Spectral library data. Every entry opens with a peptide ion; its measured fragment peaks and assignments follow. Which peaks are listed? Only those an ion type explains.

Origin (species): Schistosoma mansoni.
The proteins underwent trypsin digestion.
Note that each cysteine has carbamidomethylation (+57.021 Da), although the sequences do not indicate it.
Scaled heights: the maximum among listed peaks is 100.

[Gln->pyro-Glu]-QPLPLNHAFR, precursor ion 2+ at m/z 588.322
84.045;10.1 = a1|86.097;100.0 = L/I immonium|87.056;3.8 = N immonium|101.071;6.8 = Q immonium|110.071;20.8 = H immonium|112.087;2.9 = R-NH3 immonium
120.081;28.6 = F immonium|175.119;20.9 = y1|181.097;6.0 = a2|183.149;15.3 = PL-CO internal|209.091;5.0 = b2|211.144;5.4 = PL internal
322.185;3.9 = y2|325.186;2.6 = PLN internal|379.202;1.8 = y6(2+)|393.220;4.9 = y3|513.257;1.3 = y4-NH3|515.276;1.5 = b5-NH3
530.283;6.9 = y4|627.295;1.4 = y5-NH3|644.327;11.6 = y5|740.372;1.3 = y6-NH3|757.406;7.4 = y6|837.436;6.4 = b8-NH3
854.462;20.1 = b8|967.539;2.9 = y8
Posterior probability: 0.99

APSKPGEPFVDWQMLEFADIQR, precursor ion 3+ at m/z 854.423
185.092;7.3 = PS internal|201.123;20.1 = DI-CO internal|216.134;9.3 = SK internal|227.102;8.4 = EP internal|229.117;7.1 = DI internal|242.149;7.1 = IQ internal
243.132;10.8 = LE internal|245.129;24.1 = PF internal|277.117;5.4 = EF internal|284.124;19.6 = PGE internal|286.150;10.7 = y2-NH3|313.186;24.0 = PSK internal
315.144;10.2 = WQ internal|334.140;6.8 = FAD internal|344.196;9.8 = PFV internal|384.226;8.9 = b4|416.261;58.8 = y3|430.170;9.3 = DWQ internal
459.224;30.6 = PFVD internal|529.244;5.4 = VDWQ internal|531.290;21.4 = y4|596.303;15.0 = PSKPGE internal|602.326;37.1 = y5|617.309;6.3 = y10-NH3(2+)
645.301;6.2 = PFVDW internal|667.340;28.1 = b7|749.393;83.4 = y6|860.427;19.0 = y7-H2O|878.438;100.0 = y7|991.522;86.1 = y8
1010.531;18.0 = b10|1122.559;96.0 = y9|1125.559;51.6 = b11|1233.593;14.8 = y10-NH3|1234.606;17.3 = y10-NH3 M+1|1250.616;21.5 = y10
1311.631;12.2 = b12|1436.692;12.9 = y11|1551.731;6.7 = y12|1552.716;13.8 = b14-H2O
Posterior probability: 0.99

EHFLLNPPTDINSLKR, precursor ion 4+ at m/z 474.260
175.119;99.0 = y1|249.098;36.8 = b2-H2O|267.108;53.9 = b2|303.213;9.1 = y2|314.135;16.2 = PTD internal|357.214;8.2 = y6-NH3(2+)
396.166;38.8 = b3-H2O|411.186;17.1 = PPTD internal|414.176;100.0 = b3|503.333;25.4 = y4|509.253;16.8 = b4-H2O|527.260;37.0 = b4
617.374;45.4 = y5|640.339;14.6 = b5|730.458;37.3 = y6|845.483;49.5 = y7|946.532;61.1 = y8|1043.582;92.0 = y9
1140.635;39.3 = y10
Posterior probability: 0.99